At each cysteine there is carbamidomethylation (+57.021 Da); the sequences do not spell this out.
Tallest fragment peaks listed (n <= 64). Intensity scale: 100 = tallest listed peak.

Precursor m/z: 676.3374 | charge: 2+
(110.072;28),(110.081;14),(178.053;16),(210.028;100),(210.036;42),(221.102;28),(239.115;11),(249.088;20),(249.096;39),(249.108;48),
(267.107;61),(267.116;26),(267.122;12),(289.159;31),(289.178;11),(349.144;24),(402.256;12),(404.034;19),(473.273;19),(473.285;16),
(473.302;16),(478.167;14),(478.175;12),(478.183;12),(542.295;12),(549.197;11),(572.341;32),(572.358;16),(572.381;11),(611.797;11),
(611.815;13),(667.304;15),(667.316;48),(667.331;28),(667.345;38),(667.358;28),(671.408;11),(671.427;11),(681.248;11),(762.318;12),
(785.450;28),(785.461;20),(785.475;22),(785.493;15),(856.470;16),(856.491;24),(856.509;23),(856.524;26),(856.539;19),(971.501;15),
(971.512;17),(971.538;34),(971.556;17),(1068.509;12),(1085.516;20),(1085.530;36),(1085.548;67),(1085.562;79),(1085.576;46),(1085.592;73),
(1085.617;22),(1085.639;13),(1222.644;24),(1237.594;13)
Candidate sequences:
1) EHNDANVVAIGGR (high)
Elemental formula: C55H90N20O20; Bond coverage: 9 of 12; From protein: Ribose-5-phosphate isomerase B (SGL43_01615, A0ABN8UWB8); Measured neutral mass: 1350.660 Da; Order not fixed by the main ion series: A9-I10, G11-R13
Fragment annotation: 110.07 = Imm-H, 239.12 = a2, 249.10 = b2-H2O, 267.11 = b2, 289.16 = y3, 473.29 = y5, 478.17 = b4-H2O, 549.20 = b5-H2O, 572.36 = y6, 611.82 = y12^2, 667.33 = precursor-H2O^2, 671.43 = y7, 681.25 = b6, 762.32 = b7-H2O, 785.46 = y8, 856.49 = y9, 971.54 = y10, 1085.58 = y11, 1222.64 = y12

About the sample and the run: Species of origin: Streptomyces globisporus. The sample: material: mycelium; setting: rhizosphere isolate of wild medicinal plants; medium: ISP-4 broth; time: 3 days growth; extract: intracellular proteins, tryptic digest. Proteins were cut into peptides with trypsin. Measurements were performed with TripleTOF 5600 as the instrument.